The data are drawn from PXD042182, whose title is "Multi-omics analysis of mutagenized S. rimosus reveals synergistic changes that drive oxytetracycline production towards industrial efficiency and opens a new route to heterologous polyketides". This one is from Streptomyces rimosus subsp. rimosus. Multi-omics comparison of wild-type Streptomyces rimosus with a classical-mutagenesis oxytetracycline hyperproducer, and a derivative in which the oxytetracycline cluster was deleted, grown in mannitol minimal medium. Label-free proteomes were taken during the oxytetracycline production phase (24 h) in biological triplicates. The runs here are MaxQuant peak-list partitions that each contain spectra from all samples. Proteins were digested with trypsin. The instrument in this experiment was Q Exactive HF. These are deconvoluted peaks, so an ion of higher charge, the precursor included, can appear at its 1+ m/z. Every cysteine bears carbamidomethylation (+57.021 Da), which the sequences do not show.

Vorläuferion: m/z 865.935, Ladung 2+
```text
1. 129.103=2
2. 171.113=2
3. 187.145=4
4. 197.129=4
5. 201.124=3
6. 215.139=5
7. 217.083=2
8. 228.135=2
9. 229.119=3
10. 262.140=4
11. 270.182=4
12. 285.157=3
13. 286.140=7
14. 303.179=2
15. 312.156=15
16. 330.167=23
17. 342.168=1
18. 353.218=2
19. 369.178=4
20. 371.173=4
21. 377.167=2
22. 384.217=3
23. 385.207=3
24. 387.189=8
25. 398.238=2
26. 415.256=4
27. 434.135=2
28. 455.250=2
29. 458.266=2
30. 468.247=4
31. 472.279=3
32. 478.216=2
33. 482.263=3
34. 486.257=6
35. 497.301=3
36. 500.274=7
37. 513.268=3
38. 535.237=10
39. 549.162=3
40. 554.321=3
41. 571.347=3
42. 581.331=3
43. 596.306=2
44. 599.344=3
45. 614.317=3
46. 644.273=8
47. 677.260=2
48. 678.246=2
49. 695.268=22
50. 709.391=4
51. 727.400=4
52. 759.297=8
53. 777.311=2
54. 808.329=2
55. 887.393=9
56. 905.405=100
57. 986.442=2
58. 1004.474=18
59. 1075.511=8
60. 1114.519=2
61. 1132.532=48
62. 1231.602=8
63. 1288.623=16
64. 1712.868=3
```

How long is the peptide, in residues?
17 residues in total.

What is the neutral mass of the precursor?
1729.855 Da, i.e. (m/z − 1.00728) × 2.

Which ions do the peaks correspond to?
y2 +DK = 262.140, y3 +D = 377.167, y4 +T = 478.216, y5 +G = 535.237, y6 +C = 695.268, y8 +PI = 905.405, y9 +V = 1004.474, y10 +A = 1075.511, y11 +G = 1132.532, y12 +V = 1231.602, y13 +G = 1288.623, b2 +LT = 215.139, b3 +D = 330.167, b5 +LG = 500.274, b6 +V = 599.344, b8 +GA = 727.400, y1-H2O = 129.103, y6-H2O = 677.260, y6-NH3 = 678.246, y8-H2O = 887.393, y11-H2O = 1114.519, b2-H2O = 197.129, b3-H2O = 312.156, b5-H2O = 482.263, b6-H2O = 581.331, b8-H2O = 709.391, a2 = 187.145, a5 = 472.279, a6 = 571.347, int LG = 171.113, int DL-CO = 201.124, int TD = 217.083, int VGA = 228.135, int DL = 229.119, int LGV = 270.182, int GVGA = 285.157, int DLG = 286.140, int PIC = 371.173, int DLGV = 385.207, int TDLG = 387.189, int CGTD = 434.135, int PICGTD = 644.273

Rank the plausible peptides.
{"LTDLGVGAVPICGTDDK": "very high"}

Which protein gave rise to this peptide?
Hypoxic response protein 1 (hrp1, A0ABY3YTF8), residues 28 to 44.